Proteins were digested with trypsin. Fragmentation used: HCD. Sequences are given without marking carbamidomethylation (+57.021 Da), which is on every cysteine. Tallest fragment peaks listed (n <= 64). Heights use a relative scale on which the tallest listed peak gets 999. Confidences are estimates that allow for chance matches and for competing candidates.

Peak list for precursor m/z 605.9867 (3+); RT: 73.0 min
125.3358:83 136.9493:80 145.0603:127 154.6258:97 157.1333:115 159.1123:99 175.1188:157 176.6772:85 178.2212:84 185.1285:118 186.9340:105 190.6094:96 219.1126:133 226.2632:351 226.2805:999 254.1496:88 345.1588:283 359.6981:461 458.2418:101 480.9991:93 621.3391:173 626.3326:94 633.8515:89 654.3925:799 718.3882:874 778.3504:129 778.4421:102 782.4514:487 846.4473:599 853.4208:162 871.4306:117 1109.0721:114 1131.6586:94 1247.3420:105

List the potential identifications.
LACLPASASVGAPTVM[Oxidation]VR
Assignment confidence: 0.99

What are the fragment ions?
718.3882 (y6) | 654.3925 (y6-CH4SO) | 846.4473 (y8) | 782.4514 (y8-CH4SO) | 359.6981 (y6²⁺) | 345.1588 (b3) | 621.3391 (y5) | 853.4208 (b9-H2O) | 175.1188 (y1) | 185.1285 (b2) | 871.4306 (b9) | 157.1333 (a2) | 458.2418 (b4) | 626.3326 (b6)

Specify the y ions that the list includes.
y1, y5, y6 and y8.

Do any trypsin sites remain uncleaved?
No missed cleavages.

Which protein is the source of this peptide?
4-alpha-glucanotransferase (CHLRE_02g095126v5, A0A2K3E1T5, Chlamydomonas reinhardtii), residues 245 to 262.